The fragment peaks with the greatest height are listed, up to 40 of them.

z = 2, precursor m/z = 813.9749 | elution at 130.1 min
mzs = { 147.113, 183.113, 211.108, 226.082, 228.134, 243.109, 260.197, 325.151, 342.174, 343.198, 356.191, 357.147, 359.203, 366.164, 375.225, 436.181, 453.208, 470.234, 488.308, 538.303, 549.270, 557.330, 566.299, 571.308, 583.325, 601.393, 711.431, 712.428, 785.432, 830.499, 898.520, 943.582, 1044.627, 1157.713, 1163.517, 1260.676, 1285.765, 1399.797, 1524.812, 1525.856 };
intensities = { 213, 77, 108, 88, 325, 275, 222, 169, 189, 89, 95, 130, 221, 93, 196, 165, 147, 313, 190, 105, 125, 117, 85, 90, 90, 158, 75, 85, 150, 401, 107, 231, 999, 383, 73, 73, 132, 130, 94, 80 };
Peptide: LNNQITLTQLLDIK
Confidence: 99%
Mods: none; Molecular formula: C72H127N19O23; Calculated monoisotopic mass: 1625.9352 Da; Precursor mass error: +0.0 ppm; Matched intensity: 75%; Bonds covered: 11 of 13; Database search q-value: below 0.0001; Species: Bdellovibrio bacteriovorus; Observed mass: 1625.935 Da
Peak labels:
ion	m/z
y1	147.113
b2-NH3	211.108
b2	228.134
internal NQ	243.109
y2	260.197
b3-NH3	325.151
b3	342.174
internal QIT	343.198
internal NQI	356.191
y3	375.225
b4-NH3	453.208
b4	470.234
y4	488.308
b5-NH3	566.299
b5	583.325
y5	601.393
y6-H2O	711.431
y6-NH3	712.428
y7	830.499
y8	943.582
y9	1044.627
y10	1157.713
y11	1285.765
y12	1399.797

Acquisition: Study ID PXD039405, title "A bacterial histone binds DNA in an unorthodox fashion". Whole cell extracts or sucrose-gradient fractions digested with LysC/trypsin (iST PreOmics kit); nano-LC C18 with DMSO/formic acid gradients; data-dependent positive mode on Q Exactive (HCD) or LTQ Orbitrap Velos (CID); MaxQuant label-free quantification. Conditions of this sample: organism: Bdellovibrio bacteriovorus; material: cells; extract: whole cell extract; method: Q Exactive, HCD, 120 min gradient. The digesting enzyme was trypsin. Method used for fragmentation: HCD.